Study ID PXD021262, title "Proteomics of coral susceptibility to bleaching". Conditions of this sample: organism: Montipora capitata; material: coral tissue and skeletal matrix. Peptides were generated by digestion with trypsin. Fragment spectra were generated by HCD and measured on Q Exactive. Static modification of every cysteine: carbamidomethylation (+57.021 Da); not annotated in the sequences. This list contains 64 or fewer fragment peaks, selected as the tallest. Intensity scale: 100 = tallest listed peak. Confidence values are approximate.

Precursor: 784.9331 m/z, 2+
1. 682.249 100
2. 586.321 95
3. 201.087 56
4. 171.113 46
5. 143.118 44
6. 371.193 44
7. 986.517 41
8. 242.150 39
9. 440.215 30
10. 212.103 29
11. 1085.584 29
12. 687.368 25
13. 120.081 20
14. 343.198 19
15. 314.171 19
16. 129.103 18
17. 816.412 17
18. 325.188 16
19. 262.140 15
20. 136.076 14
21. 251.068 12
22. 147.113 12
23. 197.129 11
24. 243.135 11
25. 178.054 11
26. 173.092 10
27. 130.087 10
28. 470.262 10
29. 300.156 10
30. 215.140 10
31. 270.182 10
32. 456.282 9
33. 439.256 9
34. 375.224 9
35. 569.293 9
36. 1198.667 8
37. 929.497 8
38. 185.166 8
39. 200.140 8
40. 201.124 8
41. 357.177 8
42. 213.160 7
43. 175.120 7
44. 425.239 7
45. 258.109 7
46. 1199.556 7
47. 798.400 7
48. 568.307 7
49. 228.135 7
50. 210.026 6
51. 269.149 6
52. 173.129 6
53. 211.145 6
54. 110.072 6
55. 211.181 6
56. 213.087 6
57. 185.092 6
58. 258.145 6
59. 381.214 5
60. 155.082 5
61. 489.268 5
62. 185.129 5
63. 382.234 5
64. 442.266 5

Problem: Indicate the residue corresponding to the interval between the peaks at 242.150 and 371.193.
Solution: The interval measures 129.043 and matches glutamate (E), residue mass 129.043.

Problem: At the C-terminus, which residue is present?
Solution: Lysine, symbol K.

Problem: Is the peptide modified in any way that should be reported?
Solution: None.

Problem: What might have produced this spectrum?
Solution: GIAEIVAVETPNIDK (0.99)

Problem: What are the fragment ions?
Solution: 147.113 -> y1, 262.140 -> y2, 375.224 -> y3, 489.268 -> y4, 586.321 -> y5, 687.368 -> y6, 816.412 -> y7, 986.517 -> y9, 1085.584 -> y10, 1198.667 -> y11, 171.113 -> b2, 242.150 -> b3, 371.193 -> b4, 129.103 -> y1-H2O, 130.087 -> y1-NH3, 568.307 -> y5-H2O, 569.293 -> y5-NH3, 798.400 -> y7-H2O, 143.118 -> a2, 343.198 -> a4, 173.092 -> internal-AE-CO, 185.129 -> internal-IA, 185.166 -> internal-IV-CO, 200.140 -> internal-NI-CO, 201.087 -> internal-AE, 212.103 -> internal-PN, 213.160 -> internal-IV, 215.140 -> internal-EI-CO, 228.135 -> internal-NI, 243.135 -> internal-EI, 270.182 -> internal-VAV, 300.156 -> internal-AVE, 314.171 -> internal-IAE, 325.188 -> internal-PNI, 440.215 -> internal-PNID

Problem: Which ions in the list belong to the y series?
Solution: y1, y2, y3, y4, y5, y6, y7, y9, y10 and y11.